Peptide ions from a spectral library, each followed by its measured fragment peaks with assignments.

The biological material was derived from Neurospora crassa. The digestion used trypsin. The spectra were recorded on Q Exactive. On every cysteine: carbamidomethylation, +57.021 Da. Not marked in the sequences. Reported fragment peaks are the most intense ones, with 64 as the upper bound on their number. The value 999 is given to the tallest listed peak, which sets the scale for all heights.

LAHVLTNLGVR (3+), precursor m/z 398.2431
110.072 603 imm(H)
112.087 62 imm(R-NH3)
115.087 58
116.071 76
120.081 514
129.103 371 internal GV-CO
130.066 64
130.087 76
133.061 96
136.076 62
141.103 52
143.118 81
147.113 76
155.082 130
157.097 69 internal GV
157.134 63 a2
158.093 195 y1-NH3
159.092 245
173.129 146
175.120 793 y1
185.165 69
192.077 57
199.181 221
209.104 261 internal AH
209.140 110 internal HV-CO
219.149 70
228.135 57 internal NL
237.136 149 internal HV
253.677 104
257.162 84 y2-NH3
262.645 58
268.166 80
274.168 68
274.188 108 y2
285.156 74 internal NLG
296.172 99
303.215 254
304.177 64 b3-H2O
308.172 150 internal AHV
314.181 74 y3-NH3
322.188 696 b3
331.209 999 y3
390.250 56
393.262 103 a4
421.257 288 b4
433.259 65
444.294 248 y4
450.285 85
504.294 53
513.316 73
534.341 107 b5
541.311 178 y5-NH3
547.338 320
558.338 131 y5
572.350 56
577.382 54
589.302 71
617.377 75 b6-H2O
642.360 100 y6-NH3
702.390 98
749.404 97
755.444 69 y7-NH3
854.509 75 y8-NH3
872.501 69
Est. probability: 0.99

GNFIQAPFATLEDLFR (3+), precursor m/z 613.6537
101.072 117 imm(Q)
102.056 42 imm(E)
104.108 35
110.072 177
115.087 34
120.081 999 imm(F)
127.051 131
129.103 251
130.087 43
136.076 121
141.103 40 internal AP-CO
143.118 39
147.114 92
155.045 111 b2-NH3
155.082 50
158.093 41 y1-NH3
159.092 50
169.098 87 internal AP
171.114 82
172.072 434 b2
172.109 35
173.129 251
175.120 591 y1
182.093 35
183.150 43
184.074 315
187.145 181 internal TL-CO
197.129 85 internal TL-H2O
199.181 42
201.124 129 internal DL-CO
211.145 88
215.140 178 internal TL
217.133 265 internal PF-CO
226.118 35
229.119 50 internal DL
233.165 117
242.151 112 internal IQ
243.134 45 internal LE
245.129 123 internal PF
274.119 151
305.161 94 y2-NH3
316.166 106 internal APF
319.140 260 b3
322.188 109 y2
353.230 38
387.204 158 internal APFA
399.204 118
417.214 35 internal PFAT
435.273 392 y3
503.281 35
550.301 234 y4
569.276 46
596.348 82
679.345 511 y5
689.384 40
792.426 175 y6
893.473 217 y7
946.493 89 b9
964.513 193 y8
965.503 96
1093.562 37 y9-H2O
1111.578 39 y9
1191.617 37 y10-NH3
1208.624 98 y10
Est. probability: 0.99